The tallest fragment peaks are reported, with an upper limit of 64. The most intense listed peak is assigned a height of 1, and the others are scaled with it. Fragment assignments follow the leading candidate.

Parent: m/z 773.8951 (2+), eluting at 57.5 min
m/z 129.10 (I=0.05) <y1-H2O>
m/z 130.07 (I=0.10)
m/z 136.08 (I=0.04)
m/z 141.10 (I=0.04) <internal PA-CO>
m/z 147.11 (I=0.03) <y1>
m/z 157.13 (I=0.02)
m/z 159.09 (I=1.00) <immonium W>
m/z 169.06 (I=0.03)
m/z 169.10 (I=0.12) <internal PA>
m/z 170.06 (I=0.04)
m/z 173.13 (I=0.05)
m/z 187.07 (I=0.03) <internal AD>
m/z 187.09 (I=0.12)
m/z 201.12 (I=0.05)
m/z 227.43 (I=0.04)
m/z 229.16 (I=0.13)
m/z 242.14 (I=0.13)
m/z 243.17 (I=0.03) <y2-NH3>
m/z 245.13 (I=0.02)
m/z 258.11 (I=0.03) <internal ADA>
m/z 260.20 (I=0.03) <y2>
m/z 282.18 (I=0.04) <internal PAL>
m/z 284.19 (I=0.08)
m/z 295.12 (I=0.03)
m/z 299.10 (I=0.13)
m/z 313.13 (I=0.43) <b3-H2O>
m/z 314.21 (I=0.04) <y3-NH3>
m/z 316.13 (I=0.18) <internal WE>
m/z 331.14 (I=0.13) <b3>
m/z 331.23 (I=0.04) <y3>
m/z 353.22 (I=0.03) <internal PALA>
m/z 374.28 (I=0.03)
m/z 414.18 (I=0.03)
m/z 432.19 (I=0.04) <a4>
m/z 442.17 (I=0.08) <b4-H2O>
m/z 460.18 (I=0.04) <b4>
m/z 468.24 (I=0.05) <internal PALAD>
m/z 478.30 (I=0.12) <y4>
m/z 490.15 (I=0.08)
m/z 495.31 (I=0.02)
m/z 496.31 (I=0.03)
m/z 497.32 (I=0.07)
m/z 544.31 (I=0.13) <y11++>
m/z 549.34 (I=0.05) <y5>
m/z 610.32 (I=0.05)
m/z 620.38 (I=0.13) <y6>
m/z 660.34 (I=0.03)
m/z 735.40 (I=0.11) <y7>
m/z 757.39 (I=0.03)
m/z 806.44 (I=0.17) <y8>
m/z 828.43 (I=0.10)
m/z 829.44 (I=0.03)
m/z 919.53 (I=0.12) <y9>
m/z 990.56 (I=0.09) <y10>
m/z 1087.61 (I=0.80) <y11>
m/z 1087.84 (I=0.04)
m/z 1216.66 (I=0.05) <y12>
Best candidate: GSWEPALADAAFALK - 0.99
Error: -4.6 ppm | Matched intensity: 73% | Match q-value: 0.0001 | From protein: Periplasmic chaperone PpiD (MXAN_2644, Q1D910) | Residues the ladder does not order: G1-W3

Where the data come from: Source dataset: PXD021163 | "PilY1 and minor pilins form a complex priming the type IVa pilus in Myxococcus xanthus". Organism: Myxococcus xanthus DK 1622. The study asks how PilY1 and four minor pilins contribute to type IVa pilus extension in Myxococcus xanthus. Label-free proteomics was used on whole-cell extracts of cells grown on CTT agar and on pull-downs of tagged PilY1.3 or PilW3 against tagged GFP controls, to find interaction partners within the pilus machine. Experimental condition: strain: DK1622 derivative. Digest: trypsin. Run on Q Exactive.